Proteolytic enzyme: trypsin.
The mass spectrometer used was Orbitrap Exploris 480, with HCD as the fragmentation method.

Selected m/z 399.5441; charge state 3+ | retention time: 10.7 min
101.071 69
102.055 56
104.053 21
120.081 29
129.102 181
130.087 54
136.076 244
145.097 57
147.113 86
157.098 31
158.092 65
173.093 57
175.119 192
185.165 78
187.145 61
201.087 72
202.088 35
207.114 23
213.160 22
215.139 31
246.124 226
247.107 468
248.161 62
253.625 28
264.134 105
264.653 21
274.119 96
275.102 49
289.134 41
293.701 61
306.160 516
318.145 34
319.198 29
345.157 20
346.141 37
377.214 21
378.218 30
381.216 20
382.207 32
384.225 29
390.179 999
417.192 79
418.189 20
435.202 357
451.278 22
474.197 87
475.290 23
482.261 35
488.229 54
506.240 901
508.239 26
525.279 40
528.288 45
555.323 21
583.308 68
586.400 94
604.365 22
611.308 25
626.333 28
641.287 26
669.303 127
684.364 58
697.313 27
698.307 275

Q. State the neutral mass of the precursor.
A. That works out to 1195.610 Da: (m/z − 1.00728) × 3.

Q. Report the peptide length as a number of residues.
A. 10 amino acid residues.

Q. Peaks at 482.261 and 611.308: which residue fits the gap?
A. Difference 129.047, in line with glutamate (E) (residue mass 129.043).

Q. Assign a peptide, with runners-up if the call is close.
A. SKELQEYATK - 0.99

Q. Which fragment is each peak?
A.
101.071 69 immonium Q
102.055 56 immonium E
104.053 21 n/a
120.081 29 n/a
129.102 181 y1-H2O
130.087 54 y1-NH3
136.076 244 immonium Y
145.097 57 n/a
147.113 86 y1
157.098 31 n/a
158.092 65 n/a
173.093 57 b3^2
175.119 192 n/a
185.165 78 n/a
187.145 61 n/a
201.087 72 n/a
202.088 35 n/a
207.114 23 n/a
213.160 22 n/a
215.139 31 n/a
246.124 226 n/a
247.107 468 n/a
248.161 62 y2
253.625 28 n/a
264.134 105 n/a
264.653 21 n/a
274.119 96 n/a
275.102 49 n/a
289.134 41 n/a
293.701 61 n/a
306.160 516 y5^2
318.145 34 n/a
319.198 29 y3
345.157 20 n/a
346.141 37 n/a
377.214 21 n/a
378.218 30 n/a
381.216 20 n/a
382.207 32 n/a
384.225 29 n/a
390.179 999 n/a
417.192 79 n/a
418.189 20 n/a
435.202 357 n/a
451.278 22 n/a
474.197 87 n/a
475.290 23 n/a
482.261 35 y4
488.229 54 n/a
506.240 901 n/a
508.239 26 n/a
525.279 40 n/a
528.288 45 n/a
555.323 21 n/a
583.308 68 n/a
586.400 94 n/a
604.365 22 n/a
611.308 25 y5
626.333 28 n/a
641.287 26 n/a
669.303 127 n/a
684.364 58 n/a
697.313 27 n/a
698.307 275 n/a

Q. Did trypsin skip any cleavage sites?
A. The enzyme failed to cut after K2, giving a count of 1.